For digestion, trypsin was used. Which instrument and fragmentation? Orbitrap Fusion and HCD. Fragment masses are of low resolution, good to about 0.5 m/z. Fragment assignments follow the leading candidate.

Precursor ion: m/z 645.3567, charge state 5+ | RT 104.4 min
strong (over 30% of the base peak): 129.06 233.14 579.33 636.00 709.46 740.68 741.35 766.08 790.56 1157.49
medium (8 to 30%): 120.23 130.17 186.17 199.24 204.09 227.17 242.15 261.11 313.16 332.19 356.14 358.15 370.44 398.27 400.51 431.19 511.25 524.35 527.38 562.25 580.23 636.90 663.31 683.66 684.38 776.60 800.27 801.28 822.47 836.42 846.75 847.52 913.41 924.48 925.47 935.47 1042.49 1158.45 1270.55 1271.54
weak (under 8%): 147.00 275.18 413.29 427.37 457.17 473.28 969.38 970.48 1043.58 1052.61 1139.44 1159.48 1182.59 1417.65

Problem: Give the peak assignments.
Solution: 129.06 [y1-H2O], 147.00 [y1], 186.17 [y2-H2O], 204.09 [y2], 242.15 [b2], 275.18 [y3], 313.16 [b6++], 332.19 [y4], 398.27 [b4], 413.29 [y5-H2O], 427.37 [b8++], 431.19 [y5], 457.17 [y9++], 511.25 [b5], 562.25 [y6], 579.33 [y11++], 636.00 [y12++], 663.31 [y7], 684.38 [b13++], 709.46 [y13++], 740.68 [b14++], 766.08 [y14++], 790.56 [b15++], 800.27 [y8], 801.28 [y8 M+1], 822.47 [y15++], 836.42 [b8-NH3], 846.75 [b16++], 913.41 [y9], 924.48 [b9], 1042.49 [y10], 1043.58 [y10 M+1], 1052.61 [b10], 1139.44 [y11-H2O], 1157.49 [y11], 1158.45 [y11 M+1], 1270.55 [y12], 1271.54 [y12 M+1], 1417.65 [y13]

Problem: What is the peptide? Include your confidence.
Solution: LKGVLNDLAKQEGNVILFIDELHTMVGAGK
Estimated confidence: near certain, 99%